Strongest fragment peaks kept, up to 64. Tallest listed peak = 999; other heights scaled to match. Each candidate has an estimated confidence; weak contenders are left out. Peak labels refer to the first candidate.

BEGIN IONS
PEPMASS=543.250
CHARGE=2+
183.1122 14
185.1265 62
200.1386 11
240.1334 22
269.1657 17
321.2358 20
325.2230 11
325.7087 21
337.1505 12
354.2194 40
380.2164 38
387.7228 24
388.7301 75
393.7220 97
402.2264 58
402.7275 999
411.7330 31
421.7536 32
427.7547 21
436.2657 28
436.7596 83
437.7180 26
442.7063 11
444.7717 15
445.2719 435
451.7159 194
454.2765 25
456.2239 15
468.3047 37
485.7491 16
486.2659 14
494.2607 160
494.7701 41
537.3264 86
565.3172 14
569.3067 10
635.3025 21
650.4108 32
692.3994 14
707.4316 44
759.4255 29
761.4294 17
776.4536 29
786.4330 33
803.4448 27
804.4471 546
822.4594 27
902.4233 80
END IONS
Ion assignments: y1 +R[Label:13C(6)15N(4)] = 185.1265; y2 +K[Label:13C(6)15N(2)] = 321.2358; y3 +F = 468.3047; y4 +S[Phospho] = 635.3025; y4-H3PO4 = 537.3264; y4-H3PO4²⁺ = 269.1657; y5-H3PO4 = 650.4108; y5-H3PO4²⁺ = 325.7087; y6-H3PO4 = 707.4316; y6-H3PO4²⁺ = 354.2194; y7-H3PO4²⁺ = 437.7180; b2-H3PO4 = 183.1122; b3-H3PO4 = 240.1334; parent-H3PO4²⁺ = 494.2607; parent-H3PO4²⁺+i = 494.7701
Candidates, best first:
1) LS[Phospho]GLS[Phospho]FK[Label:13C(6)15N(2)]R[Label:13C(6)15N(4)] 99%
Mods: phosphorylation on S2, phosphorylation on S5, a heavy SILAC label on K7 and a heavy SILAC label on R8
Formula: C29[13C]12H72N6[15N]6O17P2
Explained intensity: 17%
Source protein: MARCKS-related protein (MARCKSL1, P49006)
Species: Homo sapiens

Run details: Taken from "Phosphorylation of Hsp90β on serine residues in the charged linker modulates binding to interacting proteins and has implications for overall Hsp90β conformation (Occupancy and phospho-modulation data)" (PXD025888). Sample species: Homo sapiens. The data come from Orbitrap Fusion.